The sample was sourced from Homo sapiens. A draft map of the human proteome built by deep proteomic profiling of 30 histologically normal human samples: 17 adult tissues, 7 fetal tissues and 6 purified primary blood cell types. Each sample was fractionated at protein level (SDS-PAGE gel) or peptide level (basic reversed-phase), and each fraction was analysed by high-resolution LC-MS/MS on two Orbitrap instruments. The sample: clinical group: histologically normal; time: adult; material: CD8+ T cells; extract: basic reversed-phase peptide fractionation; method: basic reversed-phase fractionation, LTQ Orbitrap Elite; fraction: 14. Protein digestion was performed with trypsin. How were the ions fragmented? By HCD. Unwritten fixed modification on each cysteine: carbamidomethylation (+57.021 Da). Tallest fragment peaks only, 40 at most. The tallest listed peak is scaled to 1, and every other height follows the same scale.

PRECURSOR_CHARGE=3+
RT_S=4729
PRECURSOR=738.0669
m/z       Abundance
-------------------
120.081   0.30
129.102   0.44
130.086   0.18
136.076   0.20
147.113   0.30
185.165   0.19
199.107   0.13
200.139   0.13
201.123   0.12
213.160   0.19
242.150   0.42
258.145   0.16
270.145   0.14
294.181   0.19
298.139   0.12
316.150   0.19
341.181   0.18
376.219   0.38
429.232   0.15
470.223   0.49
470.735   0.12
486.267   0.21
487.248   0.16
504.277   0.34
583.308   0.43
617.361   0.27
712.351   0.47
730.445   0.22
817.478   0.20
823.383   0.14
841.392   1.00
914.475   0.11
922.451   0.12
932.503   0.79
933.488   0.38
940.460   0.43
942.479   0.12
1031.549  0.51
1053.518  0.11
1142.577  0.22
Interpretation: PTAAELEEVLQVN(deam)SLIQTQK
Reliability: 0.98
Lower-ranked matches: none
Chemical formula: C96H162N24O35 | Precursor error: +7.0 ppm | Bonds covered: 15 of 19 | Source protein: Extended synaptotagmin-1 (ESYT1, Q9BSJ8) | Position in protein: 772-791 | Species: Homo sapiens | Observed mass: 2211.179 Da
Peaks accounted for:
| m/z | ion |
|---|---|
| 147.113 | y1+ |
| 376.219 | y3+ |
| 504.277 | y4+ |
| 617.361 | y5+ |
| 730.445 | y6+ |
| 817.478 | y7+ |
| 932.503 | y8+ |
| 199.107 | b2+ |
| 270.145 | b3+ |
| 341.181 | b4+ |
| 470.223 | b5+ |
| 583.308 | b6+ |
| 712.351 | b7+ |
| 841.392 | b8+ |
| 940.460 | b9+ |
| 129.102 | y1-H2O+ |
| 130.086 | y1-NH3+ |
| 258.145 | y2-NH3+ |
| 486.267 | y4-H2O+ |
| 487.248 | y4-NH3+ |
| 823.383 | b8-H2O+ |
| 922.451 | b9-H2O+ |
| 242.150 | a3+ |
| 185.165 | internal VL-CO |
| 201.123 | internal SL |
| 213.160 | internal VL |
| 298.139 | internal N(deam)SL-H2O |
| 316.150 | internal N(deam)SL |
| 429.232 | internal N(deam)SLI |